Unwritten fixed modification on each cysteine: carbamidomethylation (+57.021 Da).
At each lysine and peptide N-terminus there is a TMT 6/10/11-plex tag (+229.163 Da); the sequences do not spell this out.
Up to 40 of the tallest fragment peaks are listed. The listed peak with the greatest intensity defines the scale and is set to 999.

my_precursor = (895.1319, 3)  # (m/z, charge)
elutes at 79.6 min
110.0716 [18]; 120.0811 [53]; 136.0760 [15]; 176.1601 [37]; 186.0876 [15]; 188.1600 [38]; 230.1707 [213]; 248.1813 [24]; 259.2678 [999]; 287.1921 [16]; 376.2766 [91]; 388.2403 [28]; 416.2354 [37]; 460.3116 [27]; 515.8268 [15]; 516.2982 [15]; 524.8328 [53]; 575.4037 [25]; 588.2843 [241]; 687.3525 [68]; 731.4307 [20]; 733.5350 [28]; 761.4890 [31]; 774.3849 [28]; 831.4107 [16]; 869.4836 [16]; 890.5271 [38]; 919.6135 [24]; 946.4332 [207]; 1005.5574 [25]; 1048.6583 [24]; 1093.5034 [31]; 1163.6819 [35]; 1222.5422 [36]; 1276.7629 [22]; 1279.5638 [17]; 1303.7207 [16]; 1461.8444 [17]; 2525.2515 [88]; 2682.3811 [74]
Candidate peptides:
1. GEGDVSGDFEGQLDEWKK [0.99]
PTMs: only the fixed ones | Chemical formula: C110[13C]12H186N25[15N]3O39 | Theoretical neutral mass: 2682.3746 Da | Precursor error: -0.3 ppm | Backbone bonds with an ion: 16 of 17 | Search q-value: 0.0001 | Protein match: Bifunctional cytochrome P450/NADPH--P450 reductase 1 (cypD, O08394) | Position in protein: 612-629 | Taxon: Bacillus subtilis | Precursor neutral mass: 2682.374 Da
Peak annotations:
m/z 120.0811: imm. F
m/z 186.0876: int. GQ
m/z 230.1707: cleaved tag
m/z 287.1921: b1
m/z 376.2766: y1
m/z 388.2403: a2
m/z 416.2354: b2
m/z 460.3116: y3++
m/z 515.8268: y4-H2O++
m/z 524.8328: y4++
m/z 588.2843: b4
m/z 687.3525: b5
m/z 731.4307: y8++
m/z 733.5350: y2
m/z 774.3849: b6
m/z 831.4107: b7
m/z 869.4836: y10++
m/z 919.6135: y3
m/z 946.4332: b8
m/z 1048.6583: y4
m/z 1093.5034: b9
m/z 1163.6819: y5
m/z 1222.5422: b10
m/z 1276.7629: y6
m/z 1279.5638: b11
m/z 1461.8444: y8

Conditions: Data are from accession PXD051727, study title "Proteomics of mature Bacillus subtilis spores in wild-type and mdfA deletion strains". The sample under study is from Bacillus subtilis PY79. Sample details: strain: PY79; material: mature spores; extract: high pH reversed-phase peptide fraction; fraction: 3. The proteins underwent trypsin digestion. The data come from Orbitrap Fusion.